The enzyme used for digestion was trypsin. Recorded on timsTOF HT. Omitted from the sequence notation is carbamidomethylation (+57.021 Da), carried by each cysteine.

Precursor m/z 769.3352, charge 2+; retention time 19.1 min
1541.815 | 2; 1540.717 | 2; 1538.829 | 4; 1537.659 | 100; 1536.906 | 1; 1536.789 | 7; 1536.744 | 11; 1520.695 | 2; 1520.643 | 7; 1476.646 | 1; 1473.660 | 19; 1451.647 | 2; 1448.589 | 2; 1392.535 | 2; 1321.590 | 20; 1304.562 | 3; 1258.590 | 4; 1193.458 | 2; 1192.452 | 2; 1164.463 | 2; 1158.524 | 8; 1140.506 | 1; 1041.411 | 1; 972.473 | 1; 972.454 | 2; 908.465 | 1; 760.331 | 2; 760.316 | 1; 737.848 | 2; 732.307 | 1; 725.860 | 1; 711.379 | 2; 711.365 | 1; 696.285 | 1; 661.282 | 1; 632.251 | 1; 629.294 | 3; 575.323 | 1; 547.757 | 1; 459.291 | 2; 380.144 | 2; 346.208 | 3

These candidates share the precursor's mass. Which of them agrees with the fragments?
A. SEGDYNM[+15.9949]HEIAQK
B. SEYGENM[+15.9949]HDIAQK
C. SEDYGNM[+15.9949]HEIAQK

SEYGENM[+15.9949]HDIAQK, labeled B.

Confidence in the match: secure
Assigned peaks: 346.208 y3+; 380.144 b3+; 459.291 y4+; 632.251 b11++; 696.285 b12++; 711.379 y6+; 760.331 prec-H2O++; 972.454 y8+; 1140.506 y10-H2O+; 1158.524 y10+; 1164.463 a10+; 1192.452 b10+; 1193.458 b10+ M+1; 1304.562 y11-NH3+; 1321.590 y11+; 1537.659 prec+